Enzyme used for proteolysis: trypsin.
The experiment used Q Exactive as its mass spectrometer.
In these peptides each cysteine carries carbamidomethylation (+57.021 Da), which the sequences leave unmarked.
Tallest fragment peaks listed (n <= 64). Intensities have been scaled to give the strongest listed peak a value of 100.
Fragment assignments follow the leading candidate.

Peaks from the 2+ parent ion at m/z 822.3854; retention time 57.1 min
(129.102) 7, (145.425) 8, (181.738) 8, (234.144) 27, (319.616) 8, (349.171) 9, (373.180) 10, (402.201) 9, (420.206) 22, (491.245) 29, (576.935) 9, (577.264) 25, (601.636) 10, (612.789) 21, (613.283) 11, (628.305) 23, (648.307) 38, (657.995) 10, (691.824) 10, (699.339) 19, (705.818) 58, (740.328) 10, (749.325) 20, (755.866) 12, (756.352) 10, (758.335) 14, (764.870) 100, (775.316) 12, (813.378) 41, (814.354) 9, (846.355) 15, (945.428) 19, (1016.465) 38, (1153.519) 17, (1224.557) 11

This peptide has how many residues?
Number of residues: 16.

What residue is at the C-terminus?
It is lysine (K).

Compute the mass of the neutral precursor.
A neutral mass of 1642.756 Da follows from (m/z − 1.00728) × 2.

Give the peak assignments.
y2 234.14 | y3 349.17 | y4 420.21 | y5 491.25 | y6 628.31 | y7 699.34 | y15++ 764.87 | b3 373.18 | b7 775.32 | b8 846.36 | b9 945.43 | b10 1016.47 | b11 1153.52 | b11++ 577.26 | b12 1224.56 | b12++ 612.79 | b13++ 648.31 | b14++ 705.82 | b15++ 749.33 | y1-H2O 129.10 | y4-H2O 402.20 | y15-H2O++ 755.87 | y15-NH3++ 756.35 | b15-H2O++ 740.33 | precursor-H2O++ 813.38

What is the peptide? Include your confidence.
DTRDSAEAVAHAADSK - high

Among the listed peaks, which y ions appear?
y2, y3, y4, y5, y6, y7 and y15.

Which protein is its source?
Uncharacterized protein (LtaPh_3618400, A0A640KW77, Leishmania tarentolae), residues 63 to 78; it is shared, with other genes numbering 2.